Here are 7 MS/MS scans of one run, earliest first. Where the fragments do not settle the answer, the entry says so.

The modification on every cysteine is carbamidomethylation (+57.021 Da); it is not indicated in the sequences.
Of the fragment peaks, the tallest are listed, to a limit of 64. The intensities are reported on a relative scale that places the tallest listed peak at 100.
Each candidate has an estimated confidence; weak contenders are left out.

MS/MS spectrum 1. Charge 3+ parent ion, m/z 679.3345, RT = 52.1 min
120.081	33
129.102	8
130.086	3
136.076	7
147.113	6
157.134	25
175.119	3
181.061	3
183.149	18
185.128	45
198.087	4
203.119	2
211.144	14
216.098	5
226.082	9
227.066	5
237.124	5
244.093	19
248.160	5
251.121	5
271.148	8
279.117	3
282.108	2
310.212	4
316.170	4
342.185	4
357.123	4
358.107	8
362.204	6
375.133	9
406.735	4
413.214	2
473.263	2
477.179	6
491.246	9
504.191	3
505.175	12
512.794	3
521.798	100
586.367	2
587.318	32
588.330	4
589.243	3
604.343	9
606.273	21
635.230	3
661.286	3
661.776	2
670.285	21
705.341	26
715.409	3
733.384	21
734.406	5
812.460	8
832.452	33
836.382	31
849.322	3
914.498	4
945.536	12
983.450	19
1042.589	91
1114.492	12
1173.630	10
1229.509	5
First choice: TYFSHWSDLSPESPKVR
P(correct): 90%
Labelled peaks:
120.081	33	imm(F)
129.102	8	?
130.086	3	?
136.076	7	imm(Y)
147.113	6	?
157.134	25	?
175.119	3	y1
181.061	3	?
183.149	18	?
185.128	45	?
198.087	4	?
203.119	2	?
211.144	14	?
216.098	5	?
226.082	9	?
227.066	5	?
237.124	5	a2
244.093	19	?
248.160	5	?
251.121	5	?
271.148	8	?
279.117	3	?
282.108	2	?
310.212	4	?
316.170	4	?
342.185	4	?
357.123	4	?
358.107	8	?
362.204	6	?
375.133	9	?
406.735	4	y7++
413.214	2	?
473.263	2	?
477.179	6	?
491.246	9	?
504.191	3	?
505.175	12	?
512.794	3	?
521.798	100	?
586.367	2	y5
587.318	32	?
588.330	4	?
589.243	3	?
604.343	9	?
606.273	21	?
635.230	3	?
661.286	3	?
661.776	2	?
670.285	21	?
705.341	26	?
715.409	3	y6
733.384	21	?
734.406	5	?
812.460	8	y7
832.452	33	?
836.382	31	?
849.322	3	?
914.498	4	?
945.536	12	?
983.450	19	?
1042.589	91	?
1114.492	12	?
1173.630	10	?
1229.509	5	?
Likely co-fragmented peptide: QDMFMVDENTK/2 at m/z 679.29, with y1 147.113, b2 244.093, y2 248.160, y3 362.204, b3 375.133, y4 491.246, y5 606.273, y6 705.341, y7 836.382, y8 983.450, y9 1114.492, y10 1229.509

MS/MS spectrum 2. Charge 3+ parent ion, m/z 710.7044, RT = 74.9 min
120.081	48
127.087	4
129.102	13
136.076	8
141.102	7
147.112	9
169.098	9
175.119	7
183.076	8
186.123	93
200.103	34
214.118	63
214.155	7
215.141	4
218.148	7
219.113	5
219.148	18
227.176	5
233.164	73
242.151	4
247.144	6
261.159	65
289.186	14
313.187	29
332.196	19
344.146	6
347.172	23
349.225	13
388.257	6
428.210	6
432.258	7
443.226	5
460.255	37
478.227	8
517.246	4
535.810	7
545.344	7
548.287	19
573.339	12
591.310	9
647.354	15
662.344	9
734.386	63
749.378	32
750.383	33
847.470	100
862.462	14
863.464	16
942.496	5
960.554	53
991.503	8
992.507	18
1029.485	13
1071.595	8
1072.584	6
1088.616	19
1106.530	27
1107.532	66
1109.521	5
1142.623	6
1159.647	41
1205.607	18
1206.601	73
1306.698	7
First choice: FVLEEILEKPDAGASPDATK
P(correct): 60%
Labelled peaks:
120.081	48	imm(F)
127.087	4	?
129.102	13	y1-H2O
136.076	8	?
141.102	7	?
147.112	9	y1
169.098	9	?
175.119	7	?
183.076	8	?
186.123	93	?
200.103	34	?
214.118	63	?
214.155	7	?
215.141	4	?
218.148	7	?
219.113	5	?
219.148	18	a2
227.176	5	?
233.164	73	?
242.151	4	?
247.144	6	b2
261.159	65	?
289.186	14	?
313.187	29	?
332.196	19	?
344.146	6	?
347.172	23	?
349.225	13	?
388.257	6	?
428.210	6	?
432.258	7	?
443.226	5	?
460.255	37	?
478.227	8	?
517.246	4	?
535.810	7	?
545.344	7	?
548.287	19	?
573.339	12	?
591.310	9	?
647.354	15	?
662.344	9	?
734.386	63	?
749.378	32	?
750.383	33	?
847.470	100	?
862.462	14	?
863.464	16	?
942.496	5	y18++
960.554	53	?
991.503	8	?
992.507	18	b19++
1029.485	13	y11
1071.595	8	?
1072.584	6	?
1088.616	19	?
1106.530	27	?
1107.532	66	?
1109.521	5	?
1142.623	6	?
1159.647	41	?
1205.607	18	?
1206.601	73	?
1306.698	7	?
Likely co-fragmented peptide: IFAQIISVCVAAK/2 at m/z 710.40, with y2 218.148, b2 261.159, y3 289.186, b3 332.196, y4 388.257, b4 460.255, y5 548.287, b5 573.339, y6 647.354, y7 734.386, y8 847.470, y9 960.554, y10 1088.616, y11 1159.647

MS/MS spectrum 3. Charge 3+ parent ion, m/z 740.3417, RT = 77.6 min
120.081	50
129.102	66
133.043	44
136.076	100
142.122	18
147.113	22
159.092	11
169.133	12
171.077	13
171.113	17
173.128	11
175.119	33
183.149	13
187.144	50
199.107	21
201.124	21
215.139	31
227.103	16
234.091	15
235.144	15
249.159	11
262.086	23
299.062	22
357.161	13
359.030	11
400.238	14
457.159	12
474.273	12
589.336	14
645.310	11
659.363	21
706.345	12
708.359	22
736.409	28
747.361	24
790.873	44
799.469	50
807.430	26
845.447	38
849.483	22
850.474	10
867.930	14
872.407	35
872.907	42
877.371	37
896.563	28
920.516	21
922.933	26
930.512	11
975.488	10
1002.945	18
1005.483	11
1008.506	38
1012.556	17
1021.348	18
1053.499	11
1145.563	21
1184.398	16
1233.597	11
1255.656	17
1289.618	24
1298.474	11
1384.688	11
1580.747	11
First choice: LTCTYSGFGSHYWNAWIR
P(correct): 99%
Labelled peaks:
120.081	50	imm(F)
129.102	66	?
133.043	44	imm(C(cam))
136.076	100	imm(Y)
142.122	18	?
147.113	22	?
159.092	11	imm(W)
169.133	12	?
171.077	13	?
171.113	17	?
173.128	11	?
175.119	33	y1
183.149	13	?
187.144	50	a2
199.107	21	?
201.124	21	?
215.139	31	b2
227.103	16	?
234.091	15	int. TC-CO
235.144	15	?
249.159	11	?
262.086	23	int. TC
299.062	22	?
357.161	13	b3-H2O
359.030	11	?
400.238	14	?
457.159	12	?
474.273	12	?
589.336	14	?
645.310	11	y10++
659.363	21	y5
706.345	12	?
708.359	22	?
736.409	28	?
747.361	24	y12++
790.873	44	y13++
799.469	50	?
807.430	26	?
845.447	38	y6
849.483	22	?
850.474	10	?
867.930	14	?
872.407	35	y14++
872.907	42	y14++ isotope
877.371	37	?
896.563	28	?
920.516	21	?
922.933	26	y15++
930.512	11	?
975.488	10	?
1002.945	18	y16++
1005.483	11	?
1008.506	38	y7
1012.556	17	?
1021.348	18	?
1053.499	11	?
1145.563	21	y8
1184.398	16	?
1233.597	11	?
1255.656	17	?
1289.618	24	y10
1298.474	11	?
1384.688	11	?
1580.747	11	y13

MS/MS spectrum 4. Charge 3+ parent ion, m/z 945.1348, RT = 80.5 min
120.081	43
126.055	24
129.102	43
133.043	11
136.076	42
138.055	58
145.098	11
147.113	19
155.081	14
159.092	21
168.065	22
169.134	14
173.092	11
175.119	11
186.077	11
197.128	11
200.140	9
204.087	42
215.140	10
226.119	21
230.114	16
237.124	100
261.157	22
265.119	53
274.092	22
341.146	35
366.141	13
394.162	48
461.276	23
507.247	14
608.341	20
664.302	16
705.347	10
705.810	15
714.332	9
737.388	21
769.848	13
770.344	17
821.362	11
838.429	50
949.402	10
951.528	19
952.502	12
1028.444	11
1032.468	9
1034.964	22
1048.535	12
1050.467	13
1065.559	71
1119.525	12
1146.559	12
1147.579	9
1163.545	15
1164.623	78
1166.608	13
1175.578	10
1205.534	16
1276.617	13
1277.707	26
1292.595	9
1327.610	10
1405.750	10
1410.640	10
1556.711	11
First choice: TYELTTDKSGCATQIVNLTEFSLNK
P(correct): 99%
Labelled peaks:
120.081	43	imm(F)
126.055	24	?
129.102	43	y1-H2O
133.043	11	imm(C(cam))
136.076	42	imm(Y)
138.055	58	?
145.098	11	int. AT-CO
147.113	19	y1
155.081	14	int. AT-H2O
159.092	21	?
168.065	22	?
169.134	14	?
173.092	11	int. AT
175.119	11	?
186.077	11	?
197.128	11	int. LT-H2O
200.140	9	?
204.087	42	?
215.140	10	int. LT
226.119	21	?
230.114	16	int. TQ
237.124	100	a2
261.157	22	y2
265.119	53	b2
274.092	22	?
341.146	35	?
366.141	13	?
394.162	48	b3
461.276	23	y4
507.247	14	b4
608.341	20	y5
664.302	16	b12++
705.347	10	?
705.810	15	b13-H2O++
714.332	9	?
737.388	21	y6
769.848	13	b14-H2O++
770.344	17	b14-NH3++
821.362	11	?
838.429	50	y7
949.402	10	?
951.528	19	y8
952.502	12	?
1028.444	11	?
1032.468	9	?
1034.964	22	?
1048.535	12	y9-NH3
1050.467	13	?
1065.559	71	y9
1119.525	12	?
1146.559	12	?
1147.579	9	y10-NH3
1163.545	15	?
1164.623	78	y10
1166.608	13	?
1175.578	10	?
1205.534	16	?
1276.617	13	y23-NH3++
1277.707	26	y11
1292.595	9	?
1327.610	10	?
1405.750	10	y12
1410.640	10	b13-H2O
1556.711	11	b14

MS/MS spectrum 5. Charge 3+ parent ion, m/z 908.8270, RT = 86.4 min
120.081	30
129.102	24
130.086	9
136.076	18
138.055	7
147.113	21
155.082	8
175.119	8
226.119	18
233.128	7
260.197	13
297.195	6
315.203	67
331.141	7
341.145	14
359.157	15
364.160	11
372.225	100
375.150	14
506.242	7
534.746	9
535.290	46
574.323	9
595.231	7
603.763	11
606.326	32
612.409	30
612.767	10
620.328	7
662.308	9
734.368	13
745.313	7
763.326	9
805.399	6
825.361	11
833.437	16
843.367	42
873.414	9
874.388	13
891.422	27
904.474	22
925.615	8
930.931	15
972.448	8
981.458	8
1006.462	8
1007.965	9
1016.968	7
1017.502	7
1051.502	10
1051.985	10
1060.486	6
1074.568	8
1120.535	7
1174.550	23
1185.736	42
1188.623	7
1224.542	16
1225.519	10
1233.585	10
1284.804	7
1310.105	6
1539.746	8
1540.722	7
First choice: HTQEM[Oxidation]SLPAGSSVVVPYTIVPLVVGK
P(correct): 90%
Labelled peaks:
120.081	30	?
129.102	24	y1-H2O
130.086	9	y1-NH3
136.076	18	imm(Y)
138.055	7	?
147.113	21	y1
155.082	8	?
175.119	8	?
226.119	18	int. PAG
233.128	7	?
260.197	13	?
297.195	6	?
315.203	67	?
331.141	7	?
341.145	14	int. TQE-H2O
359.157	15	int. TQE
364.160	11	?
372.225	100	?
375.150	14	?
506.242	7	b9++
534.746	9	b10++
535.290	46	?
574.323	9	int. PYTIV
595.231	7	?
603.763	11	?
606.326	32	?
612.409	30	y6
612.767	10	b12-H2O++
620.328	7	?
662.308	9	b13-H2O++
734.368	13	?
745.313	7	?
763.326	9	?
805.399	6	?
825.361	11	b7-H2O
833.437	16	?
843.367	42	b7
873.414	9	?
874.388	13	?
891.422	27	b17-H2O++
904.474	22	?
925.615	8	y9
930.931	15	?
972.448	8	?
981.458	8	?
1006.462	8	?
1007.965	9	?
1016.968	7	?
1017.502	7	?
1051.502	10	?
1051.985	10	?
1060.486	6	?
1074.568	8	?
1120.535	7	?
1174.550	23	?
1185.736	42	y11
1188.623	7	?
1224.542	16	b12-H2O
1225.519	10	b12-NH3
1233.585	10	?
1284.804	7	y12
1310.105	6	?
1539.746	8	b15
1540.722	7	?

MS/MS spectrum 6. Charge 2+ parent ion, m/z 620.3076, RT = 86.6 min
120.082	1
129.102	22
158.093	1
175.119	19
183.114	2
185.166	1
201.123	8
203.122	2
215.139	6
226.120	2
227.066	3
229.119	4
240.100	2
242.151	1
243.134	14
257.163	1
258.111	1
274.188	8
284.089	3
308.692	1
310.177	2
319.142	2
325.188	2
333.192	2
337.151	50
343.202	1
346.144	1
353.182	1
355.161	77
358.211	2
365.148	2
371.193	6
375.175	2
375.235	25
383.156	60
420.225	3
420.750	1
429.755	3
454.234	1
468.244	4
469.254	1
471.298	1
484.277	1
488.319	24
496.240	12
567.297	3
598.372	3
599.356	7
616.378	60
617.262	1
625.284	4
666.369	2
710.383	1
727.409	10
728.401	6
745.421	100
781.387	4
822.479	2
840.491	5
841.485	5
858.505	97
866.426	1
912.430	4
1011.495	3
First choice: EVVMDVFSWK
P(correct): 90%
Labelled peaks:
120.082	1	imm(F)
129.102	22	y1-H2O
158.093	1	?
175.119	19	?
183.114	2	?
185.166	1	?
201.123	8	a2
203.122	2	?
215.139	6	?
226.120	2	?
227.066	3	?
229.119	4	b2
240.100	2	?
242.151	1	?
243.134	14	?
257.163	1	?
258.111	1	?
274.188	8	?
284.089	3	?
308.692	1	?
310.177	2	b3-H2O
319.142	2	?
325.188	2	?
333.192	2	y2
337.151	50	?
343.202	1	?
346.144	1	?
353.182	1	?
355.161	77	?
358.211	2	?
365.148	2	?
371.193	6	?
375.175	2	?
375.235	25	?
383.156	60	?
420.225	3	y3
420.750	1	?
429.755	3	?
454.234	1	?
468.244	4	?
469.254	1	?
471.298	1	?
484.277	1	?
488.319	24	?
496.240	12	?
567.297	3	y4
598.372	3	?
599.356	7	?
616.378	60	?
617.262	1	?
625.284	4	?
666.369	2	y5
710.383	1	?
727.409	10	?
728.401	6	?
745.421	100	?
781.387	4	y6
822.479	2	?
840.491	5	?
841.485	5	?
858.505	97	?
866.426	1	?
912.430	4	y7
1011.495	3	y8

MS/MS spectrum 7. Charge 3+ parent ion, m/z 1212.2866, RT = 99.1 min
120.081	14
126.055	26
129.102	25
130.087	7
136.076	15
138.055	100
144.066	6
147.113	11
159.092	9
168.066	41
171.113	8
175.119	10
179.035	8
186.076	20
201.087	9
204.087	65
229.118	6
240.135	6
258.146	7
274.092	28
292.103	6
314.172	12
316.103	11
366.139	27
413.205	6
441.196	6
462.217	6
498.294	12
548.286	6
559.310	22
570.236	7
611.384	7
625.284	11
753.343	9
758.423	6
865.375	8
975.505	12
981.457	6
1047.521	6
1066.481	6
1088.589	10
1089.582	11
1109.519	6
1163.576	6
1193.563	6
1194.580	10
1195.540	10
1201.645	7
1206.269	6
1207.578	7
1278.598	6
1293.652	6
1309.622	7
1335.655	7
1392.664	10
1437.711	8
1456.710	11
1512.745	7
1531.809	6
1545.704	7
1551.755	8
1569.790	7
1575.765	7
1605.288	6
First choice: EALLAILKDLHEEDYFALIQFDDRIDSWQK
P(correct): 90%
Labelled peaks:
120.081	14	imm(F)
126.055	26	?
129.102	25	y1-H2O
130.087	7	y1-NH3
136.076	15	imm(Y)
138.055	100	?
144.066	6	?
147.113	11	y1
159.092	9	imm(W)
168.066	41	?
171.113	8	?
175.119	10	?
179.035	8	?
186.076	20	?
201.087	9	b2
204.087	65	?
229.118	6	?
240.135	6	?
258.146	7	y2-NH3
274.092	28	?
292.103	6	?
314.172	12	b3
316.103	11	?
366.139	27	?
413.205	6	?
441.196	6	?
462.217	6	?
498.294	12	b5
548.286	6	y4
559.310	22	?
570.236	7	?
611.384	7	b6
625.284	11	?
753.343	9	?
758.423	6	?
865.375	8	?
975.505	12	?
981.457	6	?
1047.521	6	y8
1066.481	6	?
1088.589	10	?
1089.582	11	?
1109.519	6	?
1163.576	6	?
1193.563	6	?
1194.580	10	?
1195.540	10	?
1201.645	7	?
1206.269	6	?
1207.578	7	?
1278.598	6	?
1293.652	6	?
1309.622	7	y10
1335.655	7	?
1392.664	10	?
1437.711	8	?
1456.710	11	?
1512.745	7	y24++
1531.809	6	?
1545.704	7	?
1551.755	8	?
1569.790	7	?
1575.765	7	?
1605.288	6	?

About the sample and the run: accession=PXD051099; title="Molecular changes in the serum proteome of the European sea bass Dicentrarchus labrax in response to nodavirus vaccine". Taxonomy: Dicentrarchus labrax. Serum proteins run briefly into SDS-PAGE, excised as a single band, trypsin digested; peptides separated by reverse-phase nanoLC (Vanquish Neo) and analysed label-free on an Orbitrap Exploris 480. Recorded for this sample: material: blood serum. Digestion protease: trypsin. The spectra were recorded on Orbitrap Exploris 480.